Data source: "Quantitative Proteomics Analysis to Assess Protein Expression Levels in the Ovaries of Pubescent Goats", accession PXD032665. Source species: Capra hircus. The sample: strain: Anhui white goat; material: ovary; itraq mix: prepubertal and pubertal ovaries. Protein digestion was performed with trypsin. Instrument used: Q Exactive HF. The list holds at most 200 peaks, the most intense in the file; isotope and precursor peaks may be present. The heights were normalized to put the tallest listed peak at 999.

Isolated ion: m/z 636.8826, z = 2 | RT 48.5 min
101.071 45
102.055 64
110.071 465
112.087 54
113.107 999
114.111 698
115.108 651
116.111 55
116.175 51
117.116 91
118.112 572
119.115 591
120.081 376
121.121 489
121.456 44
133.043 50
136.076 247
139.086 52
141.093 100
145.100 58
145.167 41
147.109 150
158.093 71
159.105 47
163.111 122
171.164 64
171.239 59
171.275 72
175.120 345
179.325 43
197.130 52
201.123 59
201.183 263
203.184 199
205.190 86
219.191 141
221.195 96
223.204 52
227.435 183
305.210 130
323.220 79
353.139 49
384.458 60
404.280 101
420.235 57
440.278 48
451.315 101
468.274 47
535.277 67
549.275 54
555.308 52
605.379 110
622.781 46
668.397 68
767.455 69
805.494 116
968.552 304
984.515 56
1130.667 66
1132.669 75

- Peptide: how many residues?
  Number of residues: 8.

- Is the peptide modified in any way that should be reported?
  Yes. To report: an iTRAQ 8-plex tag on the N-terminus.

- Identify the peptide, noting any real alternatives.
  (+304.21)-YSIVFIAR
Estimated confidence: probable
Also possible: nothing close

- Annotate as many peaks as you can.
  113.107: tag reporter, 114.111: tag reporter, 115.108: tag reporter, 119.115: tag reporter, 118.112: tag reporter, 121.121: tag reporter, 175.120: y(1), 136.076: immonium Y, 305.210: whole tag, 805.494: y(7), 605.379: y(5), 117.116: tag reporter, 158.093: y(1)-NH3, 767.455: b(4), 668.397: b(3), 116.111: tag reporter, 112.087: immonium R-NH3, 555.308: b(2), 440.278: a(1), 468.274: b(1)

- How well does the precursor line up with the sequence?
  The mass error is -3.0 ppm, as the calculated m/z is 636.8845.